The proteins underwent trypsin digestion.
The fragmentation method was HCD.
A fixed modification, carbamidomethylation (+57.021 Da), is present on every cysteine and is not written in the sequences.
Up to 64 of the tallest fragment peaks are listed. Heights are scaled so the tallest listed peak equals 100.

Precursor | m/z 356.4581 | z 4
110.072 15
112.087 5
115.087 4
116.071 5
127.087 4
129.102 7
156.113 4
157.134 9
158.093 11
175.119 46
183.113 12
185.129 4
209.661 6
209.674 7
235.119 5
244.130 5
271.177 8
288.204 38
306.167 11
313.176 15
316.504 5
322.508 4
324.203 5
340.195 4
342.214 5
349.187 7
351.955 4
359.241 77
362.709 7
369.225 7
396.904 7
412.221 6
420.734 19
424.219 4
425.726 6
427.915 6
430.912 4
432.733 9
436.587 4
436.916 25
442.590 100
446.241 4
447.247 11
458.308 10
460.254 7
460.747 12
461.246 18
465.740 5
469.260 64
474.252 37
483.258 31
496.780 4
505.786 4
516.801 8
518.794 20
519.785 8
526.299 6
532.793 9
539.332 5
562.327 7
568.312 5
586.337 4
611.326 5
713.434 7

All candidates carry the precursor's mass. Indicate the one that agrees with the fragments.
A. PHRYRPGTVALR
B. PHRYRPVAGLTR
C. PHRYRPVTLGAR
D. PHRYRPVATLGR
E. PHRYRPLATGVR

The peptide is PHRYRPGTVALR (A).

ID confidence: 99%
Interpreted peaks: 442.59: y11+++, 359.24: y3+, 175.12: y1+, 288.20: y2+, 474.25: b8-H2O++, 483.26: b8++, 110.07: H immonium, 158.09: y1-NH3+, 458.31: y4+, 432.73: b7++, 532.79: b9++, 157.13: int AL-CO, 516.80: y9++, 271.18: y2-NH3+, 396.90: y10+++, 713.43: y7+, 568.31: b10++, 235.12: b2+, 112.09: R-NH3 immonium, 342.21: y3-NH3+, 424.22: b7-NH3++, 586.34: y10-NH3++, 322.51: b8+++, 185.13: int AL, 351.96: p-H2O++++